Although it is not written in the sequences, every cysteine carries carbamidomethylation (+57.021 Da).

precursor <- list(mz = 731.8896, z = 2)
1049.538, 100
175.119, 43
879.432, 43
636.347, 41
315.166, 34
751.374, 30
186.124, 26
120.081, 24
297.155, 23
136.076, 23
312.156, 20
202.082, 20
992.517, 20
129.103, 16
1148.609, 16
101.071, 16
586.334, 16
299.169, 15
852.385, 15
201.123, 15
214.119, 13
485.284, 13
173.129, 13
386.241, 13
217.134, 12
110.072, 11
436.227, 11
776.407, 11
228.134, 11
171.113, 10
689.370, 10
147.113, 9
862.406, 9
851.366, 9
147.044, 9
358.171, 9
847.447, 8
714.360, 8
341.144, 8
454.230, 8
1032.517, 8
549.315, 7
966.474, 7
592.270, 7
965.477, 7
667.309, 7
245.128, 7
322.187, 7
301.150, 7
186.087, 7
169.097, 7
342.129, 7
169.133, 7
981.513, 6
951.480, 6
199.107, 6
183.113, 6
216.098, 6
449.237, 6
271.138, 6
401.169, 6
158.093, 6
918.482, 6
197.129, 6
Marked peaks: y1 +R = 175.119 | y2 +F = 322.187 | y3 +N = 436.227 | y4 +L = 549.315 | y5 +S = 636.347 | y6 +D = 751.374 | y7 +Q = 879.432 | y8 +L = 992.517 | y9 +G = 1049.538 | y10 +V = 1148.609 | b2 +IS = 201.123 | b3 +N = 315.166 | y1-NH3 = 158.093 | y7-NH3 = 862.406 | y9-NH3 = 1032.517 | b2-H2O = 183.113 | b3-H2O = 297.155 | b5-NH3 = 454.230 | a2 = 173.129 | int(GL) = 171.113 | int(NV-CO) = 186.124 | int(SN) = 202.082 | int(NV) = 214.119 | int(LN) = 228.134 | int(NVG) = 271.138 | int(GLQ) = 299.169 | int(SNV) = 301.150 | int(SNVG) = 358.171 | imm(Q) = 101.071 | imm(F) = 120.081
Leading candidate: ISNVGLQDSLNFR [0.99]
Modifications: none
Chemical formula: C63H103N19O21
Calculated mass: 1461.7576 Da
Backbone bonds with an ion: 11 of 12
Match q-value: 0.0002
Order not fixed by the main ion series: I1-S2

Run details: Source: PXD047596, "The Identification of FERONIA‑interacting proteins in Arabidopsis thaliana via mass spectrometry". In terms of species, the sample is from Arabidopsis thaliana. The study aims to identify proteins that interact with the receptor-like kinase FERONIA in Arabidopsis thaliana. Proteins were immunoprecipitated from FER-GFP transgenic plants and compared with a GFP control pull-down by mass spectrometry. The proteins had been digested by trypsin. Fragmentation by HCD; spectra measured on Q Exactive HF-X.